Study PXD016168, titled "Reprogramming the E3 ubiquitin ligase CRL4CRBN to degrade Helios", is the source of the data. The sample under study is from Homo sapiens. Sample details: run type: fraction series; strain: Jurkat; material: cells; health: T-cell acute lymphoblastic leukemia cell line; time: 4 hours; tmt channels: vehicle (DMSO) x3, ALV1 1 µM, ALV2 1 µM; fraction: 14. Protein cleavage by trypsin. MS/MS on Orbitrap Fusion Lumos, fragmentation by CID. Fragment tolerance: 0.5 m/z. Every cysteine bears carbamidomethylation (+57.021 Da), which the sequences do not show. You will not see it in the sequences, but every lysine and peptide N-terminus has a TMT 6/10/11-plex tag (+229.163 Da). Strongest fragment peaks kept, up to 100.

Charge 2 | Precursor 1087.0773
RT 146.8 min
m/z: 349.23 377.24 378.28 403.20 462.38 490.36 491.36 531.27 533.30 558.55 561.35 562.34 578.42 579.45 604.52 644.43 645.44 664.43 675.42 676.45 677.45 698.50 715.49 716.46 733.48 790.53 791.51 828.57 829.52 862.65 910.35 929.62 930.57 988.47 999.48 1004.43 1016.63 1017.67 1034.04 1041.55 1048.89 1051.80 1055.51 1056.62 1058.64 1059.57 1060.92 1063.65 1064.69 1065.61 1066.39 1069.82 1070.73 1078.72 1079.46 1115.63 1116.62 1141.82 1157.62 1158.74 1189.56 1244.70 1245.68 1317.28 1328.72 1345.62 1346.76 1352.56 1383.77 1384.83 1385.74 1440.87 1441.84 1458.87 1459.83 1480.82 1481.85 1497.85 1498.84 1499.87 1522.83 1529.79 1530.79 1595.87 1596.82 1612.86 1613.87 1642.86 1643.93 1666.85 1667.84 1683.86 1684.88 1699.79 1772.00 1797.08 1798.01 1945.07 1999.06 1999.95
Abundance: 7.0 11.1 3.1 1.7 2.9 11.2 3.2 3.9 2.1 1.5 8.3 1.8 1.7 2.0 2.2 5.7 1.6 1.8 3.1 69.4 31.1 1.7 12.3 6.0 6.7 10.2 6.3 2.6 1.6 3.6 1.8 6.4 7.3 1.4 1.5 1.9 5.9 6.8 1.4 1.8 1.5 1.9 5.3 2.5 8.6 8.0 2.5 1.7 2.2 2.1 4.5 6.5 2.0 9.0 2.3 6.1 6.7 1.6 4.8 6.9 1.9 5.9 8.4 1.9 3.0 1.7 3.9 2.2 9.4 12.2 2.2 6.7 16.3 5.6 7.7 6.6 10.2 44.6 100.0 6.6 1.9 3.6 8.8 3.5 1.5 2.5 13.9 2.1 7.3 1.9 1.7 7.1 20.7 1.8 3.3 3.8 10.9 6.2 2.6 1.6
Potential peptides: {"FIADGGPEVETIALQNNR": "firm, 99%"}
Mods: only the fixed ones | Elemental formula: C92[13C]4H154N25[15N]O31 | Monoisotopic mass: 2172.1378 Da | Precursor mass error: +1.0 ppm | Explained intensity: 50% | Protein match: SURP and G-patch domain-containing protein 1 (SUGP1, Q8IWZ8) | Protein positions: 273-290 | Protein's organism: Homo sapiens | Neutral mass: 2172.140 Da
Fragment matches: 349.23 a1 | 377.24 b1 | 378.28 b1 13C | 462.38 a2 | 490.36 b2 | 491.36 b2 13C | 531.27 y4 | 561.35 b3 | 562.34 b3 13C | 579.45 y10^2 | 644.43 y5 | 645.44 y5 13C | 676.45 b4 | 677.45 b4 13C | 715.49 b5-H2O or y6 | 733.48 b5 | 790.53 b6 | 791.51 b6 13C | 828.57 y7 | 829.52 y7 13C | 929.62 y8 | 1016.63 b8 | 1058.64 y9 | 1115.63 b9 | 1157.62 y10 | 1244.70 b10 | 1328.72 b11-NH3 | 1383.77 y12 | 1441.84 b12-NH3 | 1458.87 b12 | 1480.82 y14-NH3 | 1497.85 y14 | 1529.79 b13 | 1595.87 y15-NH3 | 1596.82 y15-NH3 13C | 1612.86 y15 | 1642.86 b14 | 1683.86 y16 | 1797.08 y17 | 1999.06 b17 | 1999.95 b17 13C